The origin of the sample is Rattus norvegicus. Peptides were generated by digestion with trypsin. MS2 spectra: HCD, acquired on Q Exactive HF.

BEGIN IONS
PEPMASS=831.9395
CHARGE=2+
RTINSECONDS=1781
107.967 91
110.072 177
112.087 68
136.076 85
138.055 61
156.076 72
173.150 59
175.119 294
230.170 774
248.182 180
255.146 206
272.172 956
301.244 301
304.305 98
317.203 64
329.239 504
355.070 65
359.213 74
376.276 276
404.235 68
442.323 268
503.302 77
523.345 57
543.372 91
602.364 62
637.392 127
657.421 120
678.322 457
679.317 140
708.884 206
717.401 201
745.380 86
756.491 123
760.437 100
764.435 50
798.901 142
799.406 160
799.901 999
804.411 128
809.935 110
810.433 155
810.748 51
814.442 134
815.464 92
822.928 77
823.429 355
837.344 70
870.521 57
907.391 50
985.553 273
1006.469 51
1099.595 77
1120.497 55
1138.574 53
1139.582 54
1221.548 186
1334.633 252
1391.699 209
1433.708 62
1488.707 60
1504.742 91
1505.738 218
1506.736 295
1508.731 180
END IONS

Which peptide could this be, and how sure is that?
- [TMT6plex]-VITNVNDNYEPR (confidence 0.99)

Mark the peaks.
| m/z | ion |
|---|---|
| 112.09 | R-NH3 immonium |
| 136.08 | Y immonium |
| 175.12 | y1 |
| 230.17 | cleaved tag |
| 255.15 | y2-NH3 |
| 272.17 | y2 |
| 301.24 | a1 |
| 329.24 | b1 |
| 442.32 | b2 |
| 543.37 | b3 |
| 657.42 | b4 |
| 678.32 | y5 |
| 756.49 | b5 |
| 822.93 | prec-H2O^2 |
| 823.43 | prec-NH3^2 |
| 870.52 | b6 |
| 907.39 | y7 |
| 985.55 | b7 |
| 1006.47 | y8 |
| 1099.60 | b8 |
| 1120.50 | y9 |
| 1221.55 | y10 |
| 1334.63 | y11 |
| 1391.70 | b10 |

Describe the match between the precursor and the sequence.
theoretical_mz=831.9361; error=+4.1 ppm.

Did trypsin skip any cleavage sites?
Count: 0.

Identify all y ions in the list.
y1, y2, y5, y7, y8, y9, y10 and y11.